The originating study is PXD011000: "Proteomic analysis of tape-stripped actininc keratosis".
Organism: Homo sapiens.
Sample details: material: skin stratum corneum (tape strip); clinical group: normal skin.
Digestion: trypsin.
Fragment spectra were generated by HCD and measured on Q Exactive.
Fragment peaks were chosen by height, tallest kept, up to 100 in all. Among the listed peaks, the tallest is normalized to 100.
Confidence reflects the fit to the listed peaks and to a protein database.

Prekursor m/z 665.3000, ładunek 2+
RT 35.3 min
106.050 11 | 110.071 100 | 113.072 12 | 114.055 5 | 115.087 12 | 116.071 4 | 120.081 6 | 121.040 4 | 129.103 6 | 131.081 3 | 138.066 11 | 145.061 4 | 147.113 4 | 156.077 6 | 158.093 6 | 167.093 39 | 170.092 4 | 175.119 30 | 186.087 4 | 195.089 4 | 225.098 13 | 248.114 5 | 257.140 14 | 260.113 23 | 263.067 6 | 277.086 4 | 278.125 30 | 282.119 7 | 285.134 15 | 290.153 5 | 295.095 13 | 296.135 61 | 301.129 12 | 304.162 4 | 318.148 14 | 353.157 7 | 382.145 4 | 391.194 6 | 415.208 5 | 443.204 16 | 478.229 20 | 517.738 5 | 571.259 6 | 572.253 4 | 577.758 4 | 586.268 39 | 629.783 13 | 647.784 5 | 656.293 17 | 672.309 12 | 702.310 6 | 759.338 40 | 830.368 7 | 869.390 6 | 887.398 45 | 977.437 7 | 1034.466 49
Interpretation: ASHFQSH[+57.0215]SSER
Confidence: 90%
Runners-up: nothing close
Modified residues: carbamidomethylation on H7; Formula: C54H80N20O20; Calculated mass: 1328.5858 Da; Matched intensity: 69%; Cleavages seen: 10 of 10; Source protein: Filaggrin-2 (FLG2, Q5D862); Stretches of unproven order: none
Fragment assignments: 110.071 imm H; 120.081 imm F; 131.081 a2+; 158.093 y1-NH3+; 175.119 y1+; 225.098 int(SH); 257.140 int(HF-CO); 278.125 b3-H2O+; 282.119 int(SH[+57.0215]); 285.134 int(HF); 296.135 b3+; 304.162 y2+; 391.194 y3+; 415.208 a4+; 443.204 b4+; 478.229 y4+; 517.738 y8++; 571.259 b5+; 577.758 y9-NH3++; 586.268 y9++; 629.783 y10++; 656.293 prec-H2O++; 672.309 y5+; 759.338 y6+; 869.390 y7-H2O+; 887.398 y7+; 1034.466 y8+